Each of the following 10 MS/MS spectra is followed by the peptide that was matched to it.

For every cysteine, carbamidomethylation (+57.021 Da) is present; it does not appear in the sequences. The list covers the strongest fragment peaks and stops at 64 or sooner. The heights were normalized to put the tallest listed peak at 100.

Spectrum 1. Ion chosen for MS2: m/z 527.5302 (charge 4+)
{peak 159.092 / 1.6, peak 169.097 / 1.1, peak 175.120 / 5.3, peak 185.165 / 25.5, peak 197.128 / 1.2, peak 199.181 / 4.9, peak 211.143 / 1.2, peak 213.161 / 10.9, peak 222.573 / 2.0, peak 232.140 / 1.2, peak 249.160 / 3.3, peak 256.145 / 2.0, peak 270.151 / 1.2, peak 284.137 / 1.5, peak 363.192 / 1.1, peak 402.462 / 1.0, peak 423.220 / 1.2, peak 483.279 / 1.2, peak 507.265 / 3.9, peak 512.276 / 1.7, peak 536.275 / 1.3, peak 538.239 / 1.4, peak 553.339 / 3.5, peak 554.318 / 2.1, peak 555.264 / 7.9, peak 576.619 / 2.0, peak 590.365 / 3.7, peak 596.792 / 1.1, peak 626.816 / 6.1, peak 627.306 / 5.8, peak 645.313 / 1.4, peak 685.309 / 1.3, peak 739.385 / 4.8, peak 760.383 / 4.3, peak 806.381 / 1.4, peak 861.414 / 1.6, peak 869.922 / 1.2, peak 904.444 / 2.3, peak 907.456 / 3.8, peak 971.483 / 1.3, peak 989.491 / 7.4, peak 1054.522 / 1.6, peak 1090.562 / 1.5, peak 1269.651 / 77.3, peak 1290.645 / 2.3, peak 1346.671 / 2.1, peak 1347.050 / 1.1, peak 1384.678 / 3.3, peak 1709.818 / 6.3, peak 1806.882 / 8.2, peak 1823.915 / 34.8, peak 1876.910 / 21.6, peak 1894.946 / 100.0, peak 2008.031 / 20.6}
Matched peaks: 175.120 -> y1, 232.140 -> y2, 507.265 -> y4, 536.275 -> y8^2+, 1269.651 -> y10, 1384.678 -> y11, 1823.915 -> y14, 1894.946 -> y15, 2008.031 -> y16, 213.161 -> b2, 760.383 -> y6-NH3, 907.456 -> y7-NH3, 1054.522 -> y8-NH3, 626.816 -> y10-NH3^2+, 1709.818 -> y13-NH3, 1806.882 -> y14-NH3, 1876.910 -> y15-H2O, 185.165 -> a2, 169.097 -> AP internal, 256.145 -> PW-CO internal, 284.137 -> PW internal, 555.264 -> PWRD internal, 159.092 -> imm W
Peptide: VIAPWRDPTFFNRFQGR (prob. 0.99)
Explained intensity: 83% | Bonds covered: 9 of 16 | Order not shown by the fragments: P4-R6, P8-T9, F10-R13, F14-Q15

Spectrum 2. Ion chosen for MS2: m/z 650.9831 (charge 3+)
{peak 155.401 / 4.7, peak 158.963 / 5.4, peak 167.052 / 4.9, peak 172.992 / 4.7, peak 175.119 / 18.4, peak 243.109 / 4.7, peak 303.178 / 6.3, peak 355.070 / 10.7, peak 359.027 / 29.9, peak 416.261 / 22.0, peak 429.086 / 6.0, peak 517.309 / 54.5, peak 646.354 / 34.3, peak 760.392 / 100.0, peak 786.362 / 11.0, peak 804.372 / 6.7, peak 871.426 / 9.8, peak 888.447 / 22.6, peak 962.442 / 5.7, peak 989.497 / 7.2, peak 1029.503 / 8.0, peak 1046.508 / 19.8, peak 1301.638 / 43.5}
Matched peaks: 175.119 -> y1, 303.178 -> y2, 416.261 -> y3, 517.309 -> y4, 646.354 -> y5, 760.392 -> y6, 888.447 -> y7, 989.497 -> y8, 804.372 -> b8, 962.442 -> b10, 871.426 -> y7-NH3, 1029.503 -> y9-NH3, 786.362 -> b8-H2O, 243.109 -> QN internal
Peptide: KAADESTTTGTQNETLQR (prob. 0.99)
Explained intensity: 71% | Bonds covered: 9 of 17 | Order not shown by the fragments: K1-T8, T9-G10

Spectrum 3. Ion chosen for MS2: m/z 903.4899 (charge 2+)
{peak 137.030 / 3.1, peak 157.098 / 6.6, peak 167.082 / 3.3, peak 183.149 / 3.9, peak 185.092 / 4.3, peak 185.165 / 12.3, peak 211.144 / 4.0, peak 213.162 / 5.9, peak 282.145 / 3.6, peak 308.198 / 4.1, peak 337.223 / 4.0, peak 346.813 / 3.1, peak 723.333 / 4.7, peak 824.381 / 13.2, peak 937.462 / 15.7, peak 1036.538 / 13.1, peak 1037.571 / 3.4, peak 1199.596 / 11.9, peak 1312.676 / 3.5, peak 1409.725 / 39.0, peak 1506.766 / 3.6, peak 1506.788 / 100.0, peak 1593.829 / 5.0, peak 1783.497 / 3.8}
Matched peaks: 723.333 -> y6, 824.381 -> y7, 937.462 -> y8, 1036.538 -> y9, 1199.596 -> y10, 1312.676 -> y11, 1409.725 -> y12, 1506.788 -> y13, 1593.829 -> y14, 213.162 -> b2, 185.165 -> a2, 157.098 -> SP-CO internal, 167.082 -> SP-H2O internal, 183.149 -> PL-CO internal, 185.092 -> SP internal, 211.144 -> PL internal, 282.145 -> SPP internal, 308.198 -> PPL internal
Peptide: LVSPPLYVLTSTCLDK (prob. 0.99)
Explained intensity: 92% | Bonds covered: 9 of 15 | Order not shown by the fragments: L1-V2, S11-K16

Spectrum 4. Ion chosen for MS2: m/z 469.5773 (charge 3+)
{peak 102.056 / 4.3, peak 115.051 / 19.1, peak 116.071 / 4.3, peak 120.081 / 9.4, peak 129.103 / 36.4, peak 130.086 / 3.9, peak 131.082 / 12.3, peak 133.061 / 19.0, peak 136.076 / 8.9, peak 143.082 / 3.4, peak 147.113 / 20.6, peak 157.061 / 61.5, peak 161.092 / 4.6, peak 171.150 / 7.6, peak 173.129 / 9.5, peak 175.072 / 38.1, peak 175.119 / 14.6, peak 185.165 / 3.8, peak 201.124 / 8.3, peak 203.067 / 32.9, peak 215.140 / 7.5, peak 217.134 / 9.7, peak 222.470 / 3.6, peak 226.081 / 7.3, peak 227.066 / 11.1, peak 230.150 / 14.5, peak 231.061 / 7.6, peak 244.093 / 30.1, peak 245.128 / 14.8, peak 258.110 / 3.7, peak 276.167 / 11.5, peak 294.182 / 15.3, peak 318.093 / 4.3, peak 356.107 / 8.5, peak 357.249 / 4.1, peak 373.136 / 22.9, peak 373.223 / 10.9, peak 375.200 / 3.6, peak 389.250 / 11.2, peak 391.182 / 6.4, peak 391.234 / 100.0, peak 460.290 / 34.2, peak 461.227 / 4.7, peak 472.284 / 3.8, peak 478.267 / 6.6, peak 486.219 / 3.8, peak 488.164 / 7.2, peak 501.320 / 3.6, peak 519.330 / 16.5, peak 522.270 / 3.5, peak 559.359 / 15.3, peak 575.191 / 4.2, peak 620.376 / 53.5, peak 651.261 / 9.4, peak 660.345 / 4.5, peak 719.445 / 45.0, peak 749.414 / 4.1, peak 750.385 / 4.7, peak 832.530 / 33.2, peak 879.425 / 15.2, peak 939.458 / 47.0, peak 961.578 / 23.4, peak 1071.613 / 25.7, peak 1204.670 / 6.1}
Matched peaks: 147.113 -> y1, 294.182 -> y2, 391.234 -> y3, 519.330 -> y4, 620.376 -> y5, 719.445 -> y6, 832.530 -> y7, 961.578 -> y8, 1204.670 -> y10, 660.345 -> y11^2+, 203.067 -> b2, 318.093 -> b3, 575.191 -> b5, 129.103 -> y1-H2O, 130.086 -> y1-NH3, 373.223 -> y3-H2O, 501.320 -> y4-H2O, 472.284 -> y8-H2O^2+, 1071.613 -> y9-H2O, 175.072 -> a2, 173.129 -> VT-CO internal, 201.124 -> VT internal, 217.134 -> PF-CO internal, 230.150 -> TK internal, 231.061 -> DD internal, 244.093 -> DQ internal, 245.128 -> PF internal, 258.110 -> QE internal, 373.136 -> DQE internal, 486.219 -> DQEL internal, 488.164 -> DDQE internal, 102.056 -> imm E, 120.081 -> imm F
Peptide: SDDQELVTKPFK (prob. 0.99)
Explained intensity: 62% | Bonds covered: 11 of 11 | Order not shown by the fragments: none

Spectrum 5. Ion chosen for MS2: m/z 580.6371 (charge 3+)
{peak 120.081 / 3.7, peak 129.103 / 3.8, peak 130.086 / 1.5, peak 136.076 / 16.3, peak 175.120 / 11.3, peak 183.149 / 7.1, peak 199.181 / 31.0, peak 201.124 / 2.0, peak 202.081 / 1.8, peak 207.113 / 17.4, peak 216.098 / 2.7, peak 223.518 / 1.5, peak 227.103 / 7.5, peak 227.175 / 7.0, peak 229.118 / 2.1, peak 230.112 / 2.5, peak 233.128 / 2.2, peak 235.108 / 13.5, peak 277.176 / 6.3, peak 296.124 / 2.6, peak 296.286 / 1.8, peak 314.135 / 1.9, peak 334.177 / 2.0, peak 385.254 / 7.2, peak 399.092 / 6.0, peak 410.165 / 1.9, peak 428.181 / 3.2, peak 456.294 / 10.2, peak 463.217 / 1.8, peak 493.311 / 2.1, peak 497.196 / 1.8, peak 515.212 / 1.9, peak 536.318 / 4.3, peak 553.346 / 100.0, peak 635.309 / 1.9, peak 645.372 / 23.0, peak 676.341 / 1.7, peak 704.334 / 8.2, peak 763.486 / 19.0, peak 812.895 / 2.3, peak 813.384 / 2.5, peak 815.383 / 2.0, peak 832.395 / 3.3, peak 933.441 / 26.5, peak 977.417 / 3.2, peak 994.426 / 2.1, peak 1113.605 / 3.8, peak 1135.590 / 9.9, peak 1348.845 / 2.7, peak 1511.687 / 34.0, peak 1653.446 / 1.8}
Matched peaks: 175.120 -> y1, 456.294 -> y4, 553.346 -> y5, 277.176 -> y5^2+, 763.486 -> y7, 235.108 -> b2, 334.177 -> b3, 463.217 -> b4, 977.417 -> b9, 536.318 -> y5-NH3, 207.113 -> a2, 201.124 -> VE-CO internal, 202.081 -> SN internal, 227.103 -> PE internal, 229.118 -> VE internal, 296.124 -> ESP-H2O internal, 314.135 -> ESP internal, 428.181 -> PESN internal, 136.076 -> imm Y
Peptide: AYVESPESNPLPPALR (prob. 0.90)
Explained intensity: 52% | Bonds covered: 7 of 15 | Order not shown by the fragments: A1-Y2, S5-N9, P10-L11, P13-L15

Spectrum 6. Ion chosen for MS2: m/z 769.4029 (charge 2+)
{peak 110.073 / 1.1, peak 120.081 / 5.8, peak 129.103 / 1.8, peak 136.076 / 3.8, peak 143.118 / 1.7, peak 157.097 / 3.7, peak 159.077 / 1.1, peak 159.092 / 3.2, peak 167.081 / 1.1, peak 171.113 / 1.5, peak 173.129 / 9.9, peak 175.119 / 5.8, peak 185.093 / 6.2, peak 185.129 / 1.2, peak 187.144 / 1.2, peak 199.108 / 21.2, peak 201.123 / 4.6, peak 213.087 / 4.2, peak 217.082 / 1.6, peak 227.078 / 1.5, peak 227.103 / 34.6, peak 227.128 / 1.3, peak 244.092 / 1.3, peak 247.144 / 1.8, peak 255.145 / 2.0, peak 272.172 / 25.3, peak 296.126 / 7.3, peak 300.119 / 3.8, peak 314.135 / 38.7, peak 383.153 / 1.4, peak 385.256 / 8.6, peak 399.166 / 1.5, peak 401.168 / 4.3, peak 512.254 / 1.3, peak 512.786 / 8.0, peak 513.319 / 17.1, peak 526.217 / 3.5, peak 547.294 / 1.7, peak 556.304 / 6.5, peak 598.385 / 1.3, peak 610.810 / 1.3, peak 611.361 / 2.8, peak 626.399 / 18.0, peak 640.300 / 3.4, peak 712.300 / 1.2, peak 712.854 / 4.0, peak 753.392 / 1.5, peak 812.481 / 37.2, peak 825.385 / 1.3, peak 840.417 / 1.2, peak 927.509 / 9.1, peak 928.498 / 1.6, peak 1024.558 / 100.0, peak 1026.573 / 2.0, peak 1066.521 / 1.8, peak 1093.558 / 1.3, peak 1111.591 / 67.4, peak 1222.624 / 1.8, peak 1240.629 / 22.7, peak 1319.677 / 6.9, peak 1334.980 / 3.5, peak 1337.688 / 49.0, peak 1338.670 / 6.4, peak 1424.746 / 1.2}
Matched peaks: 175.119 -> y1, 272.172 -> y2, 385.256 -> y3, 513.319 -> y4, 626.399 -> y5, 812.481 -> y6, 927.509 -> y7, 1024.558 -> y8, 512.786 -> y8^2+, 1111.591 -> y9, 556.304 -> y9^2+, 1240.629 -> y10, 1337.688 -> y11, 201.123 -> b2, 255.145 -> y2-NH3, 547.294 -> y9-H2O^2+, 1222.624 -> y10-H2O, 1319.677 -> y11-H2O, 173.129 -> a2, 157.097 -> SP-CO internal, 167.081 -> SP-H2O internal, 185.093 -> SP internal, 199.108 -> PE-CO internal, 213.087 -> PD internal, 217.082 -> ES internal, 227.103 -> PE internal, 296.126 -> SPE-H2O internal, 300.119 -> SPD internal, 314.135 -> SPE internal, 399.166 -> PDW internal, 401.168 -> SPES internal, 512.254 -> PDWI internal, 526.217 -> PESPD internal, 712.300 -> PESPDW internal, 753.392 -> PDWIQI internal, 159.092 -> imm W
Peptide: ISPESPDWIQIPR (prob. 0.99)
Explained intensity: 90% | Bonds covered: 11 of 12 | Order not shown by the fragments: I1-S2

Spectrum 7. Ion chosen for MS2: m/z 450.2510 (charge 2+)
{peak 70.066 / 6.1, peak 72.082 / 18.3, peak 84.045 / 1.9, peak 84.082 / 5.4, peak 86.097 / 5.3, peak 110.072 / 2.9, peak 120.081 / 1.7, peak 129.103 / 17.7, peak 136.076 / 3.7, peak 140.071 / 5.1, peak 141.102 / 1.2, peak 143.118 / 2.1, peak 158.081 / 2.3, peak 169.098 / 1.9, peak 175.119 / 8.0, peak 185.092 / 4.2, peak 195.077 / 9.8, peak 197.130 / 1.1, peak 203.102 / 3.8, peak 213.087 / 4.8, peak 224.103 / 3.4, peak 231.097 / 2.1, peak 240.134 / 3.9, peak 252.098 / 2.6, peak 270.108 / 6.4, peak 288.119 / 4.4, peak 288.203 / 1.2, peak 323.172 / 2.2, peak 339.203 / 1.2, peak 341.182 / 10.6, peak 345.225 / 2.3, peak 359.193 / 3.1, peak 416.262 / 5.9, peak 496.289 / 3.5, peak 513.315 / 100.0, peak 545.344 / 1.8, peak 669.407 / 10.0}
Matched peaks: 175.119 -> y1, 345.225 -> y3, 416.262 -> y4, 513.315 -> y5, 669.407 -> y7, 231.097 -> b2, 288.119 -> b3, 496.289 -> y5-NH3, 213.087 -> b2-H2O, 270.108 -> b3-H2O, 203.102 -> a2, 141.102 -> PA-CO internal, 169.098 -> PA internal, 197.130 -> VP internal, 240.134 -> PAA internal, 339.203 -> VPAA internal, 70.066 -> imm P, 72.082 -> imm V, 84.045 -> imm E-H2O
Peptide: ETGVPAAVR (prob. 0.99)
Explained intensity: 69% | Bonds covered: 6 of 8 | Order not shown by the fragments: E1-T2, A7-V8

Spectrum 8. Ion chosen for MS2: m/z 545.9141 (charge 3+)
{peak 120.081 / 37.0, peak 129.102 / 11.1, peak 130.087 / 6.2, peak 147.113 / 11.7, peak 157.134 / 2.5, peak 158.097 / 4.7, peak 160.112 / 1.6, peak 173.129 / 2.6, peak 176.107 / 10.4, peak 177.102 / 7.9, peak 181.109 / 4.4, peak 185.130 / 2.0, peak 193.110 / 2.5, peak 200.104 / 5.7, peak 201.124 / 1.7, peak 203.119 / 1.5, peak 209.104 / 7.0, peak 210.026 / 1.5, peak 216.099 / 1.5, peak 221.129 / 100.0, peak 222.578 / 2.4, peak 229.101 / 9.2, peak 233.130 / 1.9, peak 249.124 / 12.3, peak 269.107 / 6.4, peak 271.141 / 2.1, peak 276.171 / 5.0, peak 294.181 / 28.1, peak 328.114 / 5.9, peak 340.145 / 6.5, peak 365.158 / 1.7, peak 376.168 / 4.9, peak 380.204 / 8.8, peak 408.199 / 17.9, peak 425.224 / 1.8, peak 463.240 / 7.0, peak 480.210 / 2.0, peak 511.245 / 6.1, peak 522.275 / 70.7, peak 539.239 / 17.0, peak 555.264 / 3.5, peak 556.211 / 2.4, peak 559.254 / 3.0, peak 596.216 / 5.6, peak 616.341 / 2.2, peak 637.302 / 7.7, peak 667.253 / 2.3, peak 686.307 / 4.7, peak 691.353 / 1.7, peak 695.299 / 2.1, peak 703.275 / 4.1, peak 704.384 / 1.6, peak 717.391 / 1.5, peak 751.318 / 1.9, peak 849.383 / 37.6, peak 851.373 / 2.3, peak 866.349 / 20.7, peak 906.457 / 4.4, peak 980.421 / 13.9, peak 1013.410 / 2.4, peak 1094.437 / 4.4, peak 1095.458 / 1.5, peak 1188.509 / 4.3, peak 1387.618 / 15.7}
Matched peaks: 147.113 -> y1, 294.181 -> y2, 425.224 -> y3, 522.275 -> y4, 637.302 -> y5, 849.383 -> y7, 980.421 -> y8, 1188.509 -> y10, 1387.618 -> y12, 249.124 -> b2, 129.102 -> y1-H2O, 130.087 -> y1-NH3, 276.171 -> y2-H2O, 408.199 -> y3-NH3, 221.129 -> a2, 181.109 -> AH-CO internal, 200.104 -> AQ internal, 209.104 -> AH internal, 229.101 -> MP internal, 269.107 -> HM internal, 271.141 -> AQA internal, 328.114 -> PDD internal, 340.145 -> AHM internal, 376.168 -> PMF internal, 556.211 -> PDDPM internal, 703.275 -> PDDPMF internal, 120.081 -> imm F
Peptide: TFAQAHMPDDPMFK (prob. 0.99)
Explained intensity: 74% | Bonds covered: 9 of 13 | Order not shown by the fragments: T1-F2, A3-Q4, A5-H6, P8-D9

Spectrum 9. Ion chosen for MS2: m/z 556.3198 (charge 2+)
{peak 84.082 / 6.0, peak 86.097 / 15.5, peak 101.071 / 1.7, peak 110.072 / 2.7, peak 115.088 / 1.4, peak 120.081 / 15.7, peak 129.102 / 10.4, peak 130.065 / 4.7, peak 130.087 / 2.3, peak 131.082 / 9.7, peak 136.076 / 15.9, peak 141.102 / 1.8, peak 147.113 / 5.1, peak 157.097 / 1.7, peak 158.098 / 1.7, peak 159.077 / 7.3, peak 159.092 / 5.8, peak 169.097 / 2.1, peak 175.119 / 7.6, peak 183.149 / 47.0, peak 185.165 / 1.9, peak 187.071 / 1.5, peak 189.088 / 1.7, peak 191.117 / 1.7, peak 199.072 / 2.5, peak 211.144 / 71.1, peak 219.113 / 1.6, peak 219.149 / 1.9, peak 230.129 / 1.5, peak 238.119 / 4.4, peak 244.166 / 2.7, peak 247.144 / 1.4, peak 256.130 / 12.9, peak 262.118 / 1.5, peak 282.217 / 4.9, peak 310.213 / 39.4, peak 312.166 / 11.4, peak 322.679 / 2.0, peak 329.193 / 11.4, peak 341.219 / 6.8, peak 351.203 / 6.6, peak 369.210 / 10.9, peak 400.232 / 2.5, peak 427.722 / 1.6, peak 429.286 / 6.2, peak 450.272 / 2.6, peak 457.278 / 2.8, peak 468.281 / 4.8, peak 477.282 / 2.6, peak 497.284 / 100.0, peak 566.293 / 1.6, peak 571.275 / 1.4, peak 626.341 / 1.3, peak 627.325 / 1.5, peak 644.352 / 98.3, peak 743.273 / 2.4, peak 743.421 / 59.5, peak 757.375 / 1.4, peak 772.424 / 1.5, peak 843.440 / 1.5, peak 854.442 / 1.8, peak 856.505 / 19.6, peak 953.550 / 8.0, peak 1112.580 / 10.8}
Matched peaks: 175.119 -> y1, 329.193 -> y3, 400.232 -> y4, 497.284 -> y5, 644.352 -> y6, 322.679 -> y6^2+, 743.421 -> y7, 856.505 -> y8, 953.550 -> y9, 477.282 -> y9^2+, 159.077 -> b2, 256.130 -> b3, 369.210 -> b4, 468.281 -> b5, 312.166 -> y3-NH3, 627.325 -> y6-NH3, 238.119 -> b3-H2O, 351.203 -> b4-H2O, 450.272 -> b5-H2O, 131.082 -> a2, 341.219 -> a4, 141.102 -> AP-CO internal, 169.097 -> AP internal, 183.149 -> PL-CO internal, 211.144 -> PL internal, 219.149 -> VF-CO internal, 247.144 -> VF internal, 310.213 -> PLV internal, 457.278 -> PLVF internal, 86.097 -> imm L/I, 120.081 -> imm F
Peptide: SAPLVFPAPGR (prob. 0.90)
Explained intensity: 84% | Bonds covered: 8 of 10 | Order not shown by the fragments: S1-A2, P9-G10

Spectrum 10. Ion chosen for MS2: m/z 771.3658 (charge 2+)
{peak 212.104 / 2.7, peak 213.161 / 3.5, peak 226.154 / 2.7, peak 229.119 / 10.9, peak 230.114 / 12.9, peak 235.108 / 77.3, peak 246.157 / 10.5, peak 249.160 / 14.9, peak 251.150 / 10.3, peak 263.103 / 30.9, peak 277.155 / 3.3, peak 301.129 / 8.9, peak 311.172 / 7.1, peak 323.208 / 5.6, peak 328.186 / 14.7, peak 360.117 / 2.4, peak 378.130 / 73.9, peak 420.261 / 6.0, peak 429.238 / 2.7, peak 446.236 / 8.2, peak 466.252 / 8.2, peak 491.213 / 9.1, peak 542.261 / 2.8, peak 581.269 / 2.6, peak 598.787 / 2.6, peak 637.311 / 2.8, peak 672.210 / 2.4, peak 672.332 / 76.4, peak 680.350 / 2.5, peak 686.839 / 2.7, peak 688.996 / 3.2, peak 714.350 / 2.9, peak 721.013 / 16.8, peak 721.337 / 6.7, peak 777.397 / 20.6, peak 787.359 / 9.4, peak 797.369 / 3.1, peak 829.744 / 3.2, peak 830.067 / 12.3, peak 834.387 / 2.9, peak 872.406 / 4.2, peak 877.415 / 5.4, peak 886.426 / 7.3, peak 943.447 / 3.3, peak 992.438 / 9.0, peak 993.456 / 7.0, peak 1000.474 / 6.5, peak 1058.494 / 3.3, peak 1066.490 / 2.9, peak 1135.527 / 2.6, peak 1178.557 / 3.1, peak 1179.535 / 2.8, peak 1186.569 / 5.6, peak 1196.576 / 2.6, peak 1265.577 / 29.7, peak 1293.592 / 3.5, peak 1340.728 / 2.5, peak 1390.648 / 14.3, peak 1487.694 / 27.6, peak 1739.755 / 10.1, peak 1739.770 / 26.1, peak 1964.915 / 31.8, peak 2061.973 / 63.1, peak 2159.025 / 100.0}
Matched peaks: 714.350 -> y5, 877.415 -> y6, 992.438 -> y7, 1178.557 -> y9, 1265.577 -> y10, 277.155 -> b2, 581.269 -> y9-NH3^2+, 249.160 -> a2
Peptide: YLSSVDYQTFYR (prob. 0.90)
Explained intensity: 8% | Bonds covered: 5 of 11 | Order not shown by the fragments: Y1-L2, S4-V5, Q8-R12

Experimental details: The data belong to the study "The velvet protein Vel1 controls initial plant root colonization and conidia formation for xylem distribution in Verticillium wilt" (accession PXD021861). Taxon: Verticillium dahliae JR2. Digestion protease: trypsin. The peptides were measured on Q Exactive HF. Where isotope peaks gave a fragment's charge, it was converted to its singly charged m/z.